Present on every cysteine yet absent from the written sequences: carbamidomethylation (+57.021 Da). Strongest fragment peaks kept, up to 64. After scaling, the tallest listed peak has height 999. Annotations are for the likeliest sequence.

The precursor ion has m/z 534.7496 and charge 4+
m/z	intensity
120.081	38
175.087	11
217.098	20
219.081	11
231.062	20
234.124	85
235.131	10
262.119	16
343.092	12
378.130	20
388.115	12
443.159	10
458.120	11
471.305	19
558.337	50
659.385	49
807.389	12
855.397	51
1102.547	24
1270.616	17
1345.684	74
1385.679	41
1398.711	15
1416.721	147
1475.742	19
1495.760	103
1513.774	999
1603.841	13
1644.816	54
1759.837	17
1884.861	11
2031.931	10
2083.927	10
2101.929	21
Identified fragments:
- y4, 471.305
- y5, 558.337
- y6, 659.385
- y11, 1102.547
- y13, 1345.684
- y14, 1416.721
- y15, 1513.774
- y16, 1644.816
- y17, 1759.837
- b2, 262.119
- y14-H2O, 1398.711
- y15-H2O, 1495.760
- a2, 234.124
- int. DD, 231.062
- int. FDD, 378.130
- immonium F, 120.081
ID: NFDDMPASRPGSSDTSARPK (secure, 99%)
Formula: C87H138N28O33S
Calculated monoisotopic mass: 2134.9702 Da
Precursor mass error: -0.4 ppm
Intensity explained: 85%
Bond coverage: 10 of 19
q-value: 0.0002
Protein: Eukaryotic translation initiation factor 4H isoform X1 (LOC113502863, A0A7E5WJ90)
Organism: Trichoplusia ni
Precursor neutral mass: 2134.969 Da

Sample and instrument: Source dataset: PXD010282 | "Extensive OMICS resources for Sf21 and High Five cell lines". Organisms in this study: Spodoptera frugiperda and Trichoplusia ni. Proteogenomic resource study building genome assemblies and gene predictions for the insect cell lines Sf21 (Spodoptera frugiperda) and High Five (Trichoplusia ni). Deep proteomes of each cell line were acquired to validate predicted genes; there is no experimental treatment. Recorded for this sample: strain: High Five; material: cells; extract: tryptic peptides, high pH reversed-phase prefractionated; method: MaxQuant Andromeda peak list, HCD FTMS. The enzyme used for digestion was trypsin. Charge deconvolution was applied to those fragments whose charge was readable.